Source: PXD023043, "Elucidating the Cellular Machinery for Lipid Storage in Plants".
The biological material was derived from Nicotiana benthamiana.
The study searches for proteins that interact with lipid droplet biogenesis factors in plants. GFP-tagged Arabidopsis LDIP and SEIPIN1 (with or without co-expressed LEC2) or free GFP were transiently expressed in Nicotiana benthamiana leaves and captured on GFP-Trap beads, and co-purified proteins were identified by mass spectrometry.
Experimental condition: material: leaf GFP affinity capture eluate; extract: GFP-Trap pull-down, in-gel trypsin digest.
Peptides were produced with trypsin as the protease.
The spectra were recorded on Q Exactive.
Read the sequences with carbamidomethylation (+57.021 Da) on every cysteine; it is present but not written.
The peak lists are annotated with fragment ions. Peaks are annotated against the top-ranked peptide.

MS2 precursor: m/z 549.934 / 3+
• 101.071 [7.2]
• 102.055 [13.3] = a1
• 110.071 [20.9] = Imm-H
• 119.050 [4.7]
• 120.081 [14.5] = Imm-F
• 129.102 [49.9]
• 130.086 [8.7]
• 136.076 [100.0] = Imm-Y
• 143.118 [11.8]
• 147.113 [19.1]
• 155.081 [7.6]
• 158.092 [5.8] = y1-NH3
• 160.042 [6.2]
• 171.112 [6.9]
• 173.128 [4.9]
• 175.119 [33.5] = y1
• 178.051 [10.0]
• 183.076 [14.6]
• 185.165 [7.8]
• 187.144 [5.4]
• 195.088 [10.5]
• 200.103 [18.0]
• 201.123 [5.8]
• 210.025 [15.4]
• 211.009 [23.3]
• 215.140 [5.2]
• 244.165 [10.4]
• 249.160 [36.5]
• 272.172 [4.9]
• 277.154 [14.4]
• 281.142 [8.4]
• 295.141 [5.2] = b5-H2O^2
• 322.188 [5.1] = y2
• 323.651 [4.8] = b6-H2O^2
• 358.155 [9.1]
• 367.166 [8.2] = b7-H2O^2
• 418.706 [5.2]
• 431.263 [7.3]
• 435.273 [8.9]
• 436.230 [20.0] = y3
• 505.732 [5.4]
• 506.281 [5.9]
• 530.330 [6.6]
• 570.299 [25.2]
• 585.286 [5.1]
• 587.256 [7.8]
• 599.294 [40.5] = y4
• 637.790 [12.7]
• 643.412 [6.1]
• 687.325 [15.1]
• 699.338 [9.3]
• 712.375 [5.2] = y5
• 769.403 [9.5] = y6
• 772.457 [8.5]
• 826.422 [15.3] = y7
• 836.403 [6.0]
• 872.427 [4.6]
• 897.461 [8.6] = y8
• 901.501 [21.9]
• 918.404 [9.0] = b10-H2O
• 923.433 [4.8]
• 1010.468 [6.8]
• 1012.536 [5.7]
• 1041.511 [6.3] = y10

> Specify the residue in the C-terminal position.
Arginine (R)

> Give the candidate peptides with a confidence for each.
EDKPHGSAGGLYNFR
Posterior probability: 0.99